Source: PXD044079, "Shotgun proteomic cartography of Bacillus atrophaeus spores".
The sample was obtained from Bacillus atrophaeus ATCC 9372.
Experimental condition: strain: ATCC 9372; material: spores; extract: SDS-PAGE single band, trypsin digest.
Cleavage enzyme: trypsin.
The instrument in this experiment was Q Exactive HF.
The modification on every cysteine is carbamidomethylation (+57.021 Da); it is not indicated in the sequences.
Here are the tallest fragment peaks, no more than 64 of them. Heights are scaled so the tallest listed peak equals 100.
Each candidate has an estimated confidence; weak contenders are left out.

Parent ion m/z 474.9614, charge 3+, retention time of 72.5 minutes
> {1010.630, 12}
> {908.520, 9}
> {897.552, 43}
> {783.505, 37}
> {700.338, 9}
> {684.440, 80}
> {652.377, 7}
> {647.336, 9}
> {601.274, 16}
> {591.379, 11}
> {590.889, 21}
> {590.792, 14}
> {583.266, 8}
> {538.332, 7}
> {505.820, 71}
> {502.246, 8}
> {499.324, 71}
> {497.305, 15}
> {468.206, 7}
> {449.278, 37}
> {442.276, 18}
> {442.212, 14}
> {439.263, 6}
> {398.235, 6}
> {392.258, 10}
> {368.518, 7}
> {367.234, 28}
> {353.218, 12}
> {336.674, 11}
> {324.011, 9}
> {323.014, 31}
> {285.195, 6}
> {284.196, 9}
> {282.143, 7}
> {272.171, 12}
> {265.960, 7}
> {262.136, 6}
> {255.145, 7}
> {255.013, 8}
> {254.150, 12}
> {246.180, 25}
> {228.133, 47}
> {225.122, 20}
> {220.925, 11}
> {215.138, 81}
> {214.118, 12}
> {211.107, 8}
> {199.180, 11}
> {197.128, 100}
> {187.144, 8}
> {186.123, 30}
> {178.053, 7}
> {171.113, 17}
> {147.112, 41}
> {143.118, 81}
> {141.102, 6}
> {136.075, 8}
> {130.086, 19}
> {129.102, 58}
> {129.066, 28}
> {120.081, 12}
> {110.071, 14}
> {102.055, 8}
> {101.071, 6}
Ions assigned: 102.055: a1 | 129.102: y1-H2O | 130.086: y1-NH3 | 143.118: int(IG-CO) | 147.112: y1 | 171.113: int(IG) | 186.123: int(GK) | 214.118: int(NV) | 215.138: a2 | 225.122: b2-H2O | 228.133: int(IN) | 246.180: y2 | 254.150: int(PGV) | 282.143: b3-H2O | 284.196: int(IGI) | 353.218: int(PGVV) | 392.258: y8++ | 449.278: y9++ | 497.305: y10-NH3++ | 499.324: y5 | 505.820: y10++ | 684.440: y7 | 783.505: y8 | 897.552: y9 | 1010.630: y10
Candidate: EIGIINVGKPGVVK, firm, 99%
Mods: none | Chemical formula: C65H115N17O18 | Calculated mass: 1421.8606 Da | Intensity explained: 62% | Protein match: 4-deoxy-L-threo-5-hexosulose-uronate ketol-isomerase (kduI, A0ABM5LXV4) | Position in protein: 75-88 | Species: Bacillus atrophaeus | Precursor neutral mass: 1421.862 Da